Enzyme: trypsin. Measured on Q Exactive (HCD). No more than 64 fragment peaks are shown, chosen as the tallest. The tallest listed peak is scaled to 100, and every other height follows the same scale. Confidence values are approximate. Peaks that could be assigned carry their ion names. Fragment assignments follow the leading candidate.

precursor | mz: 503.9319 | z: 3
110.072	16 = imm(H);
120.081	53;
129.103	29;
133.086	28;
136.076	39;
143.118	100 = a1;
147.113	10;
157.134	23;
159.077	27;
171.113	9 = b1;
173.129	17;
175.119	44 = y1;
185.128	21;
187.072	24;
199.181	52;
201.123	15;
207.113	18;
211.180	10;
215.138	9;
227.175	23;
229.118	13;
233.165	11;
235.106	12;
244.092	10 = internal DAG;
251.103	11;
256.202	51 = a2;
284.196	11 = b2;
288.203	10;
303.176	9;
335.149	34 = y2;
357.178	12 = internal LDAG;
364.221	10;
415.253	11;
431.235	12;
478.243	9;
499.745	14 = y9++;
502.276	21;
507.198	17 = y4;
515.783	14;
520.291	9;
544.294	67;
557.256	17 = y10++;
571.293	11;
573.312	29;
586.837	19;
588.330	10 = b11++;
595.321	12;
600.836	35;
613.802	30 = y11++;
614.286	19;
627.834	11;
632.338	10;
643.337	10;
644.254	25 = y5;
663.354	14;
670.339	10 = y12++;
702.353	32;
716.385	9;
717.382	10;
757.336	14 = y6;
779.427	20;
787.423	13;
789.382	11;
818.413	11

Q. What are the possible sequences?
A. (+57.02)-LLLDAGLLHGDC(+57.02)R
Confidence in the match: 85%
Not ruled out: something unlisted (15%)